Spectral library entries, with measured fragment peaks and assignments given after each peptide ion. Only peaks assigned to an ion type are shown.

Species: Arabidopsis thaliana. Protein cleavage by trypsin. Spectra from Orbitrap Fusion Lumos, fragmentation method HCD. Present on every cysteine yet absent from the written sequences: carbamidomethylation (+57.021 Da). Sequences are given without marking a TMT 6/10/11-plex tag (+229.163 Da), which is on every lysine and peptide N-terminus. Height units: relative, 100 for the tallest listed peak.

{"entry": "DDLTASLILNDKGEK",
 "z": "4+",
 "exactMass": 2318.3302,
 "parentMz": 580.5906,
 "peakList": [[230.1705,16,"intact tag"],[376.2769,17,"y1"],[460.2255,8,"b2"],[460.3040,24,"y4++"],[505.3195,10,"y2"],[517.8173,15,"y5++"],[562.3412,15,"y3"],[566.3244,4,"y6-NH3++"],[573.3098,20,"b3"],[574.8394,76,"y6++"],[587.3356,3,"internal-NDK"],[622.8683,7,"y7-NH3++"],[631.3816,100,"y7++"],[656.3473,13,"b4-H2O"],[674.3589,17,"b4"],[679.4107,7,"y8-NH3++"],[687.9238,49,"y8++"],[744.4657,8,"y9++"],[745.3947,21,"b5"],[787.9824,7,"y10++"],[788.4833,11,"y10++ 13C"],[814.4161,46,"b6-H2O"],[832.4276,39,"b6"],[917.5170,4,"a7"],[927.5008,16,"b7-H2O"],[945.5114,32,"b7"],[1058.5939,6,"b8"]]}
ID confidence: confident